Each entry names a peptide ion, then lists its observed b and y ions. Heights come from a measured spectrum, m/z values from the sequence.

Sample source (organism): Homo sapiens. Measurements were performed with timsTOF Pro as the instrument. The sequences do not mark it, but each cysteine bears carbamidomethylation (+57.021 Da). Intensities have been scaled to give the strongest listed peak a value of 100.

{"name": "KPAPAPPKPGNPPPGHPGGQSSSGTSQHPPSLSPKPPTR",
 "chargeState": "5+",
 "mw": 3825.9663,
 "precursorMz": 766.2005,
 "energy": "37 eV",
 "peak_list": [[1067.038, 100, "y21(2+)"], [974.498, 68, "y19(2+)"], [588.840, 64, "y11(2+)"], [782.452, 61, "y7"], [465.282, 59, "b5"], [297.192, 58, "b3"], [373.219, 55, "y3"], [702.393, 52, "b15(2+)"], [448.272, 48, "y8(2+)"], [770.923, 47, "b16(2+)"], [695.420, 40, "y6"], [470.272, 39, "y4"], [562.335, 14, "b6"], [787.482, 12, "b8"], [1079.621, 11, "y10"], [1176.674, 11, "y11"], [1212.604, 11, "y24(2+)"]]}

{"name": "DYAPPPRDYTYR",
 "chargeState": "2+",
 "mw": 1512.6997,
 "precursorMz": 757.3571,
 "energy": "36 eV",
 "peak_list": [[279.098, 100, "b2"], [544.240, 75, "b5"], [912.421, 62, "b8"], [1339.595, 36, "b11"], [350.135, 32, "b3"], [602.293, 32, "y4"], [797.394, 32, "b7"], [439.230, 27, "y3"]]}

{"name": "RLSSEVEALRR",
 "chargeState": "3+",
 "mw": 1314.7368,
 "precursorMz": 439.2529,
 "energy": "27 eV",
 "peak_list": [[573.299, 100, "b5"], [580.325, 66, "y10(2+)"], [644.384, 28, "y5"], [444.257, 23, "b4"], [571.320, 21, "b10(2+)"], [372.230, 19, "y6(2+)"], [287.153, 18, "b5(2+)"], [331.220, 18, "y2"], [258.174, 15, "y4(2+)"], [672.367, 14, "b6"], [444.304, 12, "y3"], [523.783, 12, "y9(2+)"], [322.696, 12, "y5(2+)"], [357.224, 11, "b3"], [515.341, 11, "y4"], [743.452, 9, "y6"], [872.447, 9, "b8"], [801.410, 9, "b7"], [270.192, 8, "b2"], [493.269, 6, "b9(2+)"], [985.531, 5, "b9"], [1046.559, 5, "y9"], [872.495, 5, "y7"], [436.751, 4, "y7(2+)"]]}

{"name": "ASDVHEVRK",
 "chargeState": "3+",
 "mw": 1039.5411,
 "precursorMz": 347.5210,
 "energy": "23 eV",
 "peak_list": [[402.282, 100, "y3"], [485.259, 69, "y8(2+)"], [668.384, 59, "y5"], [384.230, 55, "y6(2+)"], [334.696, 52, "y5(2+)"], [531.325, 40, "y4"], [441.743, 29, "y7(2+)"], [882.479, 20, "y7"], [767.452, 16, "y6"], [303.214, 9, "y2"]]}

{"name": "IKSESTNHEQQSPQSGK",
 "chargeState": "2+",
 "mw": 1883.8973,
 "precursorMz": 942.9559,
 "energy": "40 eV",
 "peak_list": [[516.278, 100, "y5"], [603.310, 62, "y6"], [859.427, 51, "y8"], [988.469, 21, "y9"], [1154.544, 16, "b10"]]}

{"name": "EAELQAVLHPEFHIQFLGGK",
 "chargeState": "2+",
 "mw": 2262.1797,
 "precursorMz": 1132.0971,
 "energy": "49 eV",
 "peak_list": [[649.367, 100, "y6"], [854.462, 77, "b8"], [1272.674, 77, "y11"], [1046.578, 68, "y9"], [642.309, 54, "b6"], [521.308, 52, "y5"]]}

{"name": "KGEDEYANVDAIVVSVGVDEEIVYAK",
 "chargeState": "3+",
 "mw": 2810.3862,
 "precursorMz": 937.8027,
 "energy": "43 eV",
 "peak_list": [[596.759, 100, "b11(2+)"], [1065.546, 94, "y9"], [503.727, 80, "b9(2+)"], [653.302, 50, "b12(2+)"], [810.448, 49, "y15(2+)"], [561.241, 49, "b10(2+)"], [593.366, 48, "y5"], [702.836, 48, "b13(2+)"], [480.282, 45, "y4"], [1166.563, 44, "b22(2+)"], [381.213, 42, "y3"], [454.193, 39, "b8(2+)"], [793.336, 38, "b7"], [873.931, 35, "b17(2+)"], [1122.568, 35, "y10"], [430.193, 34, "b4"], [1308.668, 33, "y12"], [1404.664, 32, "b13"], [1192.512, 32, "b11"], [315.166, 30, "b3"], [966.478, 30, "y8"], [611.322, 30, "y11(2+)"], [1045.500, 28, "b20(2+)"], [795.886, 27, "b15(2+)"], [722.299, 23, "b6"], [1221.636, 20, "y11"], [907.379, 19, "b8"], [752.370, 16, "b14(2+)"], [1006.448, 16, "b9"], [1121.475, 15, "b10"], [1305.596, 15, "b12"], [1407.737, 14, "y13"], [533.277, 8, "y9(2+)"], [851.451, 8, "y7"]]}